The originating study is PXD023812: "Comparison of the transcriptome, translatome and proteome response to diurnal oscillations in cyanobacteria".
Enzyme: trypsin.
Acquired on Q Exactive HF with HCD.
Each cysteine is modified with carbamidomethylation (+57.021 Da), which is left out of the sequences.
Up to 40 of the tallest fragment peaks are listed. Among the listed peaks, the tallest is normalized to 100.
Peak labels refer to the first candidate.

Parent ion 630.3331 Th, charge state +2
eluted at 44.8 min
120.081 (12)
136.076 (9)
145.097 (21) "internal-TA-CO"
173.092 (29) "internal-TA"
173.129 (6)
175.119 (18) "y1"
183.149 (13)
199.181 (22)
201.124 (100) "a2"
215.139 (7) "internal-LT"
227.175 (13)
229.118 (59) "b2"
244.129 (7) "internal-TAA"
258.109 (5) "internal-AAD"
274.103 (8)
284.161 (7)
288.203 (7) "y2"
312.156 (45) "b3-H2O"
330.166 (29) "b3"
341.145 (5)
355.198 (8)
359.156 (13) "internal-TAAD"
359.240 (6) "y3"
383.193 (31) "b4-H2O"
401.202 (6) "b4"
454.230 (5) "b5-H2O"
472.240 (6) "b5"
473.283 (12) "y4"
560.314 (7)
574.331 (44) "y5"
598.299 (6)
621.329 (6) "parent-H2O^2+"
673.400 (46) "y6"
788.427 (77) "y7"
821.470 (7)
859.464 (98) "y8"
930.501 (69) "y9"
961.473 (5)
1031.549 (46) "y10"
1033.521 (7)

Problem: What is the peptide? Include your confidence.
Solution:
#1 DLTAADVTNAIR [99%]

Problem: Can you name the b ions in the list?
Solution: b2, b3, b4 and b5.

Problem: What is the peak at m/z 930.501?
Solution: Identity of m/z 930.501: y9 - the last 9 residues (AADVTNAIR), charge 1+.

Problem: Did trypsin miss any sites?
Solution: Zero.

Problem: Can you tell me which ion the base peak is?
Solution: It is a2 at m/z 201.124: the first 2 residues (DL), charge 1+, minus CO.